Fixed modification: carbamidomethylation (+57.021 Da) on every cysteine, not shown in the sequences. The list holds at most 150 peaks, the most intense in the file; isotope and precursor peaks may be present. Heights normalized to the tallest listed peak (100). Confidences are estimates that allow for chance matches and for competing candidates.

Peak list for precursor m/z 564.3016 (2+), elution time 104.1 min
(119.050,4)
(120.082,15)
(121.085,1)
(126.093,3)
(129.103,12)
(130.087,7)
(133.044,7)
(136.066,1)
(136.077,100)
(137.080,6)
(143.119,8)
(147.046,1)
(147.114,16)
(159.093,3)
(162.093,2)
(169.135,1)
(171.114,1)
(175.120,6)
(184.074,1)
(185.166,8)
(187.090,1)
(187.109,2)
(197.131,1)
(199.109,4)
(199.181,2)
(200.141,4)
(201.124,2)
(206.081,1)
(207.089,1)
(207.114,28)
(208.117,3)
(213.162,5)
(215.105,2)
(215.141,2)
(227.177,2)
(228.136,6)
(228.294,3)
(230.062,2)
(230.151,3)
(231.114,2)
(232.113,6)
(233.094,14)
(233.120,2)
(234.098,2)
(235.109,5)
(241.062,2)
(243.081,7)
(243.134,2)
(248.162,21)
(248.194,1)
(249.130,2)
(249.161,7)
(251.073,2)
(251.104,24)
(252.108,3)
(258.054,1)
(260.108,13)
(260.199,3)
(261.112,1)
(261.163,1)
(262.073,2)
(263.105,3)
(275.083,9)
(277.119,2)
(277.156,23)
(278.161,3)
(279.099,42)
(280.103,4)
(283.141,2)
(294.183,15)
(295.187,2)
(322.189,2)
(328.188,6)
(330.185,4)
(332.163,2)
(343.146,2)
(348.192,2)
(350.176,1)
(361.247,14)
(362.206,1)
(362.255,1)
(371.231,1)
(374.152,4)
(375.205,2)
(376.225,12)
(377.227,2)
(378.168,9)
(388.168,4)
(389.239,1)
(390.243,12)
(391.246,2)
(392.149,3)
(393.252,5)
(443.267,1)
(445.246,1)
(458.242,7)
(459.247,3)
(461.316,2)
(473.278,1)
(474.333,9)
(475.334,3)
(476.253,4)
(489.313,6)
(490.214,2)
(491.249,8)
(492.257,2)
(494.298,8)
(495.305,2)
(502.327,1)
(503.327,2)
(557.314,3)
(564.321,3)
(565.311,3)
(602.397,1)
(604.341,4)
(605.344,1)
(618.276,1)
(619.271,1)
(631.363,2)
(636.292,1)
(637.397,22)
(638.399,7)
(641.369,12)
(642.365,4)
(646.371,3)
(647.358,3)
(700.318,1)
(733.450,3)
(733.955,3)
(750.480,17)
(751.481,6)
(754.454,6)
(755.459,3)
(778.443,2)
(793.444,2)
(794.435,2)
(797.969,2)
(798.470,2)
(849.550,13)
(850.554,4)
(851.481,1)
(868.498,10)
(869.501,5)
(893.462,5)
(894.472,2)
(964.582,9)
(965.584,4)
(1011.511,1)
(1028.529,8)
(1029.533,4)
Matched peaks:
y(1) +K	147.114
y(2) +F	294.183
y(3) +V	393.252
y(4) +T	494.298
y(5) +F	641.369
y(6) +I	754.454
y(7) +N	868.498
y(8) +C	1028.529
b(2) +VC	260.108
b(3) +N	374.152
y(1)-H2O	129.103
y(1)-NH3	130.087
y(2)-NH3	277.156
y(3)-NH3	376.225
y(8)-NH3	1011.511
a(2)	232.113
int FTV-H2O	330.185
int FTV	348.192
int NIF	375.205
int CNI	388.168
int NIFT	476.253
immonium F	120.082
immonium C(cam)	133.044
immonium F isotope	121.085
b(2) isotope	261.112
y(2)-NH3 isotope	278.161
y(2) isotope	295.187
y(3)-NH3 isotope	377.227
y(4) isotope	495.305
y(6) isotope	755.459
y(7) isotope	869.501
y(8) isotope	1029.533
Match: VCNIFTVFK
Est. probability: 0.99
Modifications: only the fixed ones
Monoisotopic mass: 1126.5845 Da
Precursor mass error: +3.7 ppm
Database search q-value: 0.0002
Measured neutral mass: 1126.589 Da
Stretches of unproven order: none
Probable second peptide in the scan: YDVIYLITK, 2+, precursor 564.33. Ions: y(2) 248.162, b(2) 279.099, y(3) 361.247, b(3) 378.168, y(4) 474.333, y(5) 637.397, y(6) 750.480, y(7) 849.550, y(8) 964.582

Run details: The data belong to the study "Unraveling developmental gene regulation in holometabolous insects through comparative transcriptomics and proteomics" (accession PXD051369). The sample analysed here came from Bombyx mori. The sample: material: whole animal; time: egg, freshly laid (white); stage: egg. The proteins were cleaved with trypsin. MS instrument: Orbitrap Exploris 480 | fragmentation: HCD.